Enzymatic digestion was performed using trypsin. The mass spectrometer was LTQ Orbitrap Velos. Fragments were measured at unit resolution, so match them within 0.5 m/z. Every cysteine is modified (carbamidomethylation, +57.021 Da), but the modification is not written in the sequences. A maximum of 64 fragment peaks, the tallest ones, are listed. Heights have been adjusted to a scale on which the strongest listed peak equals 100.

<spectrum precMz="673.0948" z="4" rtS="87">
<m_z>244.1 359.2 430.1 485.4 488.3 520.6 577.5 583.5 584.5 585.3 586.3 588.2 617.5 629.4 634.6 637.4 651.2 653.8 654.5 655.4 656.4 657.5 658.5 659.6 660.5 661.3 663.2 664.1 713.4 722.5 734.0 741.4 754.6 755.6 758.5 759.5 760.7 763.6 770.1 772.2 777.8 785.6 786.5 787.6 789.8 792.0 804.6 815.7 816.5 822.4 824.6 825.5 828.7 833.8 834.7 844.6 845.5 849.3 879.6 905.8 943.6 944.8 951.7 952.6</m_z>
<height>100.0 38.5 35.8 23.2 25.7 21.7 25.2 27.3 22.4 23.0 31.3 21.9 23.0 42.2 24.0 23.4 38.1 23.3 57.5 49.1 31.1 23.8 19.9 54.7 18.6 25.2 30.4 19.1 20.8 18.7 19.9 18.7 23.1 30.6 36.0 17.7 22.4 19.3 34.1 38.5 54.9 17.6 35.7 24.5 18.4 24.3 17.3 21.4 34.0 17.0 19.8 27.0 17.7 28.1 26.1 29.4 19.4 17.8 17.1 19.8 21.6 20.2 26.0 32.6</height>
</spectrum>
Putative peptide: unidentified
Measured neutral mass: 2688.350 Da